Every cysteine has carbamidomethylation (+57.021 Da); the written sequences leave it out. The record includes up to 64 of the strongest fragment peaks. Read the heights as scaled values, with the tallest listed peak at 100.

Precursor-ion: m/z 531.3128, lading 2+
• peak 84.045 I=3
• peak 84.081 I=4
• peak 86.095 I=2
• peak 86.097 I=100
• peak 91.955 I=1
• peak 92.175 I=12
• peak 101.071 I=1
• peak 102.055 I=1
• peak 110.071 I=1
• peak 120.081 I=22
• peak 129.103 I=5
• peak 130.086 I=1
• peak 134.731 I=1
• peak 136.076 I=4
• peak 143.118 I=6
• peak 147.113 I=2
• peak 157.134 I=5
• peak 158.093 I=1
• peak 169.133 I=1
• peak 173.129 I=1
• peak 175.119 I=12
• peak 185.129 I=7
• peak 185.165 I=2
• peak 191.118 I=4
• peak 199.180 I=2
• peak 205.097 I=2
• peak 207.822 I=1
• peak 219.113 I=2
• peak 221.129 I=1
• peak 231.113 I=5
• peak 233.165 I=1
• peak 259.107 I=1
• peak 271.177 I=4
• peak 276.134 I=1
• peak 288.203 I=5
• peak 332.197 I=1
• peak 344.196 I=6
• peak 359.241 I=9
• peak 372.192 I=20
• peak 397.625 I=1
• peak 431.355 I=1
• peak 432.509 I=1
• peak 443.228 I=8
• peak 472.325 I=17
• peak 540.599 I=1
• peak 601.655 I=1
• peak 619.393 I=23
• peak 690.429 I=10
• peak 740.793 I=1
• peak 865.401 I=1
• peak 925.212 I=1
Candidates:
* (-17.03)-QFLAFLALR (almost certain, 99%)
Elemental formula: C53H80N12O11; Precursor mass error: +3.9 ppm; Explained intensity: 81%; Bond coverage: 7 of 8; Protein match: Probable phosphatase VSAL_II0887 (VSAL_II0887, B6ESF2); Taxon: Aliivibrio salmonicida; Neutral mass: 1060.611 Da
Labelled peaks: 84.045 -> a1 | 86.097 -> imm(L/I) | 101.071 -> imm(Q) | 120.081 -> imm(F) | 157.134 -> int(LA-CO) | 158.093 -> y1-NH3 | 175.119 -> y1 | 185.129 -> int(LA) | 191.118 -> int(AF-CO) | 219.113 -> int(AF) | 231.113 -> a2 | 259.107 -> b2 | 271.177 -> y2-NH3 | 288.203 -> y2 | 332.197 -> int(FLA) | 344.196 -> a3 | 359.241 -> y3 | 372.192 -> b3 | 443.228 -> b4 | 472.325 -> y4 | 619.393 -> y5 | 690.429 -> y6

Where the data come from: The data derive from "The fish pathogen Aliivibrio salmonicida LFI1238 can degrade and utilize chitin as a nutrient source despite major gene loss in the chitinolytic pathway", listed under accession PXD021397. Organism(s): Aliivibrio salmonicida LFI1238. Recorded for this sample: strain: LFI1238; medium: minimal medium with 1% beta-chitin as sole carbon source; time: mid-exponential phase. Cleaved with trypsin. The instrument in this experiment was Q Exactive; ions were fragmented by HCD.